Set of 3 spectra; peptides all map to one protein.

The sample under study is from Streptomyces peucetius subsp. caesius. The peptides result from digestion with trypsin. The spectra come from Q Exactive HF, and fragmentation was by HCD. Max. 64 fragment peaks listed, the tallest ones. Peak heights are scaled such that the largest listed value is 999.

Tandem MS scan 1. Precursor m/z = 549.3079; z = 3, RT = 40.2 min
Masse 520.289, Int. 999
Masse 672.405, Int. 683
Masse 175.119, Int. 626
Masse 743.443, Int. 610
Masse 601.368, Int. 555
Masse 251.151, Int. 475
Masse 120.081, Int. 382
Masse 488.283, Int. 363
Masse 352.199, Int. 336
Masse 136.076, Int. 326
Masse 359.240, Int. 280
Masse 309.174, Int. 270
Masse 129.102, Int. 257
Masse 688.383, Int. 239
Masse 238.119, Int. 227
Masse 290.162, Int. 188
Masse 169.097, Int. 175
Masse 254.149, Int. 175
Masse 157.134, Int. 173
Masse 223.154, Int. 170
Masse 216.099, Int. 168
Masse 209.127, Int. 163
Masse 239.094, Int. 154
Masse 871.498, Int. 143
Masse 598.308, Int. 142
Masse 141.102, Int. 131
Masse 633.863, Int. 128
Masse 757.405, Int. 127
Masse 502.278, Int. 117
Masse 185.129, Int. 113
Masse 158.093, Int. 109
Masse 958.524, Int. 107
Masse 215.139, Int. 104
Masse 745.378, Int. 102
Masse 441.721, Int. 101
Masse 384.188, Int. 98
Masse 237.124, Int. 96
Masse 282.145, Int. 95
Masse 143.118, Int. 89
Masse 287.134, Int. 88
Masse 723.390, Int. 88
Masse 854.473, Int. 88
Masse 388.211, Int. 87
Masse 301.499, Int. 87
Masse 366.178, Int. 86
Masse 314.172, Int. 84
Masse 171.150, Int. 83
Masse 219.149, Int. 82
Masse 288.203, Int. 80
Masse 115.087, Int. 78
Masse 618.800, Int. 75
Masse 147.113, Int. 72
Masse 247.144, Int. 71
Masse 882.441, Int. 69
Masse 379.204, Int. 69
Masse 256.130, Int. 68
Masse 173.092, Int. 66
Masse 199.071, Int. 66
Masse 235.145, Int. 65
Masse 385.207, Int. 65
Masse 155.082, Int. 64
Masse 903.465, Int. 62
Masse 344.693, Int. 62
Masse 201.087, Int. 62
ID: HLTPAPASQAAIEALR
Match confidence: almost certain
Runners-up: none in contention
Peak identities: 175.119 y(1); 288.203 y(2); 359.240 y(3); 488.283 y(4); 601.368 y(5); 672.405 y(6); 743.443 y(7); 871.498 y(8); 958.524 y(9); 251.151 b(2); 352.199 b(3); 520.289 b(5); 309.174 b(6)^2; 688.383 b(7); 344.693 b(7)^2; 388.211 b(8)^2; 903.465 b(9); 158.093 y(1)-NH3; 854.473 y(8)-NH3; 502.278 b(5)-H2O; 757.405 b(8)-H2O; 379.204 b(8)-H2O^2; 223.154 a(2); 141.102 int PA-CO; 157.134 int AI-CO; 169.097 int PA; 173.092 int EA-CO; 185.129 int AI; 201.087 int EA; 215.139 int LT; 216.099 int SQ; 238.119 int PAS-H2O; 256.130 int PAS; 287.134 int ASQ; 314.172 int AIE; 384.188 int PASQ; 385.207 int AAIE

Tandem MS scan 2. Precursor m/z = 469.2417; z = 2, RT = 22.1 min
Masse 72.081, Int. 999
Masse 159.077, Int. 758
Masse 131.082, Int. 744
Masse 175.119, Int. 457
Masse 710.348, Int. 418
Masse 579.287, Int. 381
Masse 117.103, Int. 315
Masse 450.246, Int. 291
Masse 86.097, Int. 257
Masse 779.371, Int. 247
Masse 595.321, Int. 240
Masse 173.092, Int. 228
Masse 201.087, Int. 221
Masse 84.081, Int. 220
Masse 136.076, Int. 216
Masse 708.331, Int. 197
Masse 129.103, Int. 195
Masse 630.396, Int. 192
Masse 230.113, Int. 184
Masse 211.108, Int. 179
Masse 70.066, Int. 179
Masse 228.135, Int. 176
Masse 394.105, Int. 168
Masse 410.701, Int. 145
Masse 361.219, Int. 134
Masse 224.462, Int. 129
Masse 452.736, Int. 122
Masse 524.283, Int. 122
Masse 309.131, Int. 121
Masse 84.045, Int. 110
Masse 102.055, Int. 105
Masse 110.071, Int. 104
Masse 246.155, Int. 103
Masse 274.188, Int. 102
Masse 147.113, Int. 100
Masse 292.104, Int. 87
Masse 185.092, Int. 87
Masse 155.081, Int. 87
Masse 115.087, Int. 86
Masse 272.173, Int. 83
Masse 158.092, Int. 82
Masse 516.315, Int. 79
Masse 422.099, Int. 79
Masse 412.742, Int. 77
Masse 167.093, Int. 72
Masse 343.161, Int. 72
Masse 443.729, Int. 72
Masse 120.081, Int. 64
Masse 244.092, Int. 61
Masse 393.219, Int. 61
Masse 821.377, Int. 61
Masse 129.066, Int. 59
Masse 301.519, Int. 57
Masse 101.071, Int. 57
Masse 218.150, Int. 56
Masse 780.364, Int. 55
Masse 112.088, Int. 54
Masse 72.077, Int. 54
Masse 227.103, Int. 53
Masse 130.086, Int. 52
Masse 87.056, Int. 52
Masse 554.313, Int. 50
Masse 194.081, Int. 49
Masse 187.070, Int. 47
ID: VQDAYSVR
Match confidence: almost certain
Runners-up: none in contention
Peak identities: 175.119 y(1); 274.188 y(2); 361.219 y(3); 524.283 y(4); 595.321 y(5); 710.348 y(6); 228.135 b(2); 343.161 b(3); 158.092 y(1)-NH3; 821.377 y(7)-NH3; 410.701 y(7)-H2O^2; 211.108 b(2)-NH3; 72.081 imm. V; 84.045 imm. Q-NH3; 101.071 imm. Q; 112.088 imm. R-NH3; 136.076 imm. Y

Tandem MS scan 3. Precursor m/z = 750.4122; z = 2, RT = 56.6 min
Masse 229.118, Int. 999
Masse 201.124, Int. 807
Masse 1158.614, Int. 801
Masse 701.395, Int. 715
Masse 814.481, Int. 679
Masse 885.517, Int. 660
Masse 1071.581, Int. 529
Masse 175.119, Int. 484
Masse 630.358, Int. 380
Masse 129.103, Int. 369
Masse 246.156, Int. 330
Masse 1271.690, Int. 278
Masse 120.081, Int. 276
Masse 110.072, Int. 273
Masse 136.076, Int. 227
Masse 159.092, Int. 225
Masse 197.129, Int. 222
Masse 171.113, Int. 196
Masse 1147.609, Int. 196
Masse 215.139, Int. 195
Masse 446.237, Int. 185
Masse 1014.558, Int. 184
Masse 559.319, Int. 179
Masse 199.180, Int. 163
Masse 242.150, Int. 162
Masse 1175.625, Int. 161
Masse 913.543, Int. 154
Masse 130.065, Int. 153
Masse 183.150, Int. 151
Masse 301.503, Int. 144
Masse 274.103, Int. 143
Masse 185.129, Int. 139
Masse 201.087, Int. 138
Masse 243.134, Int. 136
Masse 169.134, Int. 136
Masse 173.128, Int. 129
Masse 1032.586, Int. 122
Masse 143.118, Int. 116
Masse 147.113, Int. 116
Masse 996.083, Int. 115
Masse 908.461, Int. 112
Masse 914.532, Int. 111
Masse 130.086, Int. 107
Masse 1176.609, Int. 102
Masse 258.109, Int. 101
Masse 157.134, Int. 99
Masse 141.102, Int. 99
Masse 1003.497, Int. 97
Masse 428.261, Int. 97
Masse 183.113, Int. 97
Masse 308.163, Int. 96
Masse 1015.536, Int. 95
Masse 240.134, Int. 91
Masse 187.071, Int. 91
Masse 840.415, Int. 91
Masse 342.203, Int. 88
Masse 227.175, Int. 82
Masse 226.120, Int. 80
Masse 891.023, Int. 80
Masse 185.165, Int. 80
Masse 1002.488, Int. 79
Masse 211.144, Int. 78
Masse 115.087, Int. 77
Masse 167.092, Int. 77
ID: VELSGEALAALAEAR
Match confidence: almost certain
Runners-up: none in contention
Peak identities: 175.119 y(1); 246.156 y(2); 446.237 y(4); 559.319 y(5); 630.358 y(6); 701.395 y(7); 814.481 y(8); 885.517 y(9); 1014.558 y(10); 1071.581 y(11); 1158.614 y(12); 1271.690 y(13); 229.118 b(2); 342.203 b(3); 201.124 a(2); 157.134 int AL-CO; 185.129 int AL; 187.071 int GE; 201.087 int EA; 215.139 int EL-CO; 243.134 int EL; 258.109 int GEA; 274.103 int SGE

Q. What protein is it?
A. Histidine ammonia-lyase (hutH, A0ABY6IHZ8).

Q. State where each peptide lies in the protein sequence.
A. VELSGEALAALAEAR (26-40), VQDAYSVR (279-286), HLTPAPASQAAIEALR (457-472).

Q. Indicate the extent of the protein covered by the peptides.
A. They cover 39 of 513 residues (8%).